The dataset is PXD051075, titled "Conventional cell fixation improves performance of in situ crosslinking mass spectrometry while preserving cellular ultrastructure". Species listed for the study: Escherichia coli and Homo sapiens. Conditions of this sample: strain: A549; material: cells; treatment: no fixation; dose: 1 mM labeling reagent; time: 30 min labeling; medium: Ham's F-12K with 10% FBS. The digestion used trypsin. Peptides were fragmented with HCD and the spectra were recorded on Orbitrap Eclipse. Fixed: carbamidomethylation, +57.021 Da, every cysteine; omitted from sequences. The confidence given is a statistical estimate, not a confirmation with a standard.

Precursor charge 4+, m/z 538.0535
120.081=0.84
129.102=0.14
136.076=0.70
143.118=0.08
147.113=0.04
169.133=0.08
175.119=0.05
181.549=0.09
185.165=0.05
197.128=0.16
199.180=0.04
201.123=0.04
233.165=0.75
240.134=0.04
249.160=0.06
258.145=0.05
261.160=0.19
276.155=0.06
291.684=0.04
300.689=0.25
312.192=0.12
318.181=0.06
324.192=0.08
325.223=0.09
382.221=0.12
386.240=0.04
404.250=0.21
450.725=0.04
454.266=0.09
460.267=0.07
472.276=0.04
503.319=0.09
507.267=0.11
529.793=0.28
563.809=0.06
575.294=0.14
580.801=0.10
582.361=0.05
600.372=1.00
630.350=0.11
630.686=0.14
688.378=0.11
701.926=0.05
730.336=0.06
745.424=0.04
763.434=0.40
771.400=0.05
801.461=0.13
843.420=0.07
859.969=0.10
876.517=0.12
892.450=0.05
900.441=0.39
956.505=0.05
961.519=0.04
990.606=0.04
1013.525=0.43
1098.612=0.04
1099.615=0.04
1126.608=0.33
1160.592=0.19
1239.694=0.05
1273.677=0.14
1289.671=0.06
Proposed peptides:
- FLGLTERDVELLYPVKEK: almost certain
PTMs: none
Molecular formula: C100H161N23O29
Monoisotopic mass: 2148.1831 Da
Error: +0.9 ppm
Explained intensity: 66%
Bonds covered: 11 of 17
From protein: Epoxide hydrolase 1 (EPHX1, P07099)
Residues: 271-288
Organism: Homo sapiens
Observed mass: 2148.185 Da
Order not fixed by the main ion series: F1-L2, T5-E10
Annotated peaks: 120.08 -> Imm-F; 129.10 -> y1-H2O; 136.08 -> Imm-Y; 147.11 -> y1; 169.13 -> int PV-CO; 197.13 -> int PV; 233.17 -> a2; 258.15 -> y2-H2O; 261.16 -> b2; 276.16 -> y2; 291.68 -> y5-H2O^2; 300.69 -> y5^2; 318.18 -> b3; 325.22 -> int PVK; 382.22 -> y6^2; 386.24 -> y3-H2O; 404.25 -> y3; 454.27 -> int PVKE; 503.32 -> y4; 580.80 -> b10^2; 582.36 -> y5-H2O; 600.37 -> y5; 630.35 -> y16^3; 630.69 -> y16^3 M+1; 745.42 -> y6-H2O; 763.43 -> y6; 859.97 -> y14^2; 876.52 -> y7; 1160.59 -> b10; 1273.68 -> b11